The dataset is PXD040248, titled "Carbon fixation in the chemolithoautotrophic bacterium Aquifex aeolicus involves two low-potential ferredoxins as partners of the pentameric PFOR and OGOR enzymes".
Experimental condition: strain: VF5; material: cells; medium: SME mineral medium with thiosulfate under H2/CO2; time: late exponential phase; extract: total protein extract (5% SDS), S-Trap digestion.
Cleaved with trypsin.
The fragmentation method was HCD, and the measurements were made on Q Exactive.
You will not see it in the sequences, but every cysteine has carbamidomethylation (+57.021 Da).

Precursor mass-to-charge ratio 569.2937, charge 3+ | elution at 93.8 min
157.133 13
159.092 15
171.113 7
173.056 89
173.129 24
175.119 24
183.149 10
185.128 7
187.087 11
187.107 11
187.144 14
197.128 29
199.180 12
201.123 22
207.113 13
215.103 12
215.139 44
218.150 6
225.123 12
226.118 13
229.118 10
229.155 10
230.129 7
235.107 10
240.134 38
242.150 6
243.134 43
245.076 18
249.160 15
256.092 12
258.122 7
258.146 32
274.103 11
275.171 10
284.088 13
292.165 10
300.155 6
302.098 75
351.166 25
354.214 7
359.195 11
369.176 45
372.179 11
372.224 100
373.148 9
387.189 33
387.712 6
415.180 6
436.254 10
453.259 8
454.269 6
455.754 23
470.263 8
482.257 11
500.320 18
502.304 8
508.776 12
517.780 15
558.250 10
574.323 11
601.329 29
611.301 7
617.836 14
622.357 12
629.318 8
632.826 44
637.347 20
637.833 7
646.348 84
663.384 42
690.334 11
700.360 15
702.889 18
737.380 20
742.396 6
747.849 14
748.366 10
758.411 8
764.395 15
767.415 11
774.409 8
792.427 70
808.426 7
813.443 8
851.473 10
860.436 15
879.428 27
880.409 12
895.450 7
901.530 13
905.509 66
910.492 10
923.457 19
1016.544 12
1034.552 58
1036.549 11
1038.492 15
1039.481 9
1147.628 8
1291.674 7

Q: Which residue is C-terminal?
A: Lysine [K].

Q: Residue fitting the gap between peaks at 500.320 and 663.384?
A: Gap: 163.064 | Match: tyrosine (Y) | Residue mass: 163.063

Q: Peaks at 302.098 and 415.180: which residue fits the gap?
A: A difference of 113.082 is observed; it matches leucine or isoleucine (L/I), residue mass 113.084.

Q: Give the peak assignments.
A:
m/z 275.171: y2 +QK
m/z 372.224: y3 +P
m/z 500.320: y4 +K
m/z 663.384: y5 +Y
m/z 792.427: y6 +E
m/z 905.509: y7 +L
m/z 453.259: y7(2+)
m/z 1034.552: y8 +E
m/z 517.780: y8(2+)
m/z 1147.628: y9 +I
m/z 574.323: y9(2+)
m/z 617.836: y10(2+) +S
m/z 1291.674: y11 +G
m/z 646.348: y11(2+)
m/z 702.889: y12(2+) +L
m/z 767.415: y13(2+) +E
m/z 173.056: b2 +GD
m/z 302.098: b3 +E
m/z 415.180: b4 +L
m/z 258.146: y2-17
m/z 354.214: y3-18
m/z 242.150: y4-17(2+)
m/z 774.409: y6-18
m/z 387.712: y6-18(2+)
m/z 1016.544: y8-18
m/z 508.776: y8-18(2+)
m/z 637.347: y11-18(2+)
m/z 637.833: y11-17(2+)
m/z 758.411: y13-18(2+)
m/z 284.088: b3-18
m/z 274.103: a3
m/z 387.189: a4
m/z 171.113: internal LG
m/z 173.129: internal SI-28
m/z 201.123: internal SI
m/z 215.139: internal EL-28
m/z 225.123: internal EL-18
m/z 226.118: internal PQ
m/z 243.134: internal EL
m/z 245.076: internal DE
m/z 292.165: internal YK
m/z 300.155: internal ELG
m/z 372.179: internal ELE

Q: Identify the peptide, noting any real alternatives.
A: GDELGSIELEYKPQK [firm]
Probably mixed in: VDWDYAIQK (2+, m/z 569.28): b2 215.103, y5 622.357, y6 737.380, y7 923.457, y8 1038.492